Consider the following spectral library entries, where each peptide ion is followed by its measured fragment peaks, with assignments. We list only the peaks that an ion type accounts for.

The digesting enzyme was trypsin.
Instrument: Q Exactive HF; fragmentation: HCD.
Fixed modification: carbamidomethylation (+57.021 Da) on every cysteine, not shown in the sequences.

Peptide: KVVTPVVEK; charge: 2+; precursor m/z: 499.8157
1. 101.108 / 4 (a1+)
2. 129.102 / 100 (y1-H2O+)
3. 130.086 / 10 (y1-NH3+)
4. 147.112 / 17 (y1+)
5. 211.144 / 6 (b2-NH3+)
6. 228.170 / 10 (b2+)
7. 258.145 / 11 (y2-H2O+)
8. 276.155 / 4 (y2+)
9. 296.198 / 4 (internal PVV)
10. 298.176 / 2 (internal VTP)
11. 327.236 / 4 (b3+)
12. 375.223 / 10 (y3+)
13. 397.245 / 5 (internal VVTP)
14. 425.242 / 3 (internal PVVE)
15. 490.808 / 2 (precursor-H2O++)
16. 491.303 / 13 (precursor-NH3++)
17. 571.346 / 31 (y5+)
18. 624.412 / 4 (b6+)
19. 672.392 / 21 (y6+)
20. 771.459 / 63 (y7+)
21. 852.511 / 5 (b8+)
22. 870.530 / 35 (y8+)
Chance of being right: 99%

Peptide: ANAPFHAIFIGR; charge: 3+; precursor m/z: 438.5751
1. 110.072 / 47 (Imm-H)
2. 120.081 / 55 (Imm-F)
3. 158.093 / 11 (a2+)
4. 169.061 / 41 (b2-NH3+)
5. 175.119 / 16 (y1+)
6. 186.088 / 100 (b2+)
7. 209.103 / 14 (internal HA)
8. 217.133 / 10 (internal PF-CO)
9. 232.140 / 33 (y2+)
10. 245.129 / 11 (internal PF)
11. 285.134 / 14 (internal FH)
12. 345.224 / 42 (y3+)
13. 407.239 / 60 (y7++)
14. 453.223 / 11 (internal APFH)
15. 492.293 / 75 (y4+)
16. 529.302 / 39 (y9++)
17. 564.820 / 32 (y10++)
18. 605.380 / 49 (y5+)
19. 613.327 / 14 (y11-NH3++)
20. 621.281 / 12 (b6-NH3+)
21. 676.414 / 100 (y6+)
22. 813.469 / 40 (y7+)
23. 960.543 / 17 (y8+)
Chance of being right: 99%

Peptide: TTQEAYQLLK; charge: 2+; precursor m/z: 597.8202
1. 101.071 / 24 (Imm-Q)
2. 129.103 / 30 (y1-H2O+)
3. 130.086 / 45 (y1-NH3+)
4. 136.076 / 10 (Imm-Y)
5. 147.113 / 21 (y1+)
6. 175.108 / 41 (a2+)
7. 185.092 / 25 (b2-H2O+)
8. 203.103 / 37 (b2+)
9. 260.197 / 11 (y2+)
10. 373.281 / 14 (y3+)
11. 487.768 / 44 (y8-H2O++)
12. 501.338 / 24 (y4+)
13. 664.406 / 24 (y5+)
14. 735.440 / 31 (y6+)
15. 864.486 / 48 (y7+)
16. 918.430 / 100 (b8-NH3+)
17. 975.524 / 29 (y8-NH3+)
18. 992.551 / 42 (y8+)
Chance of being right: 99%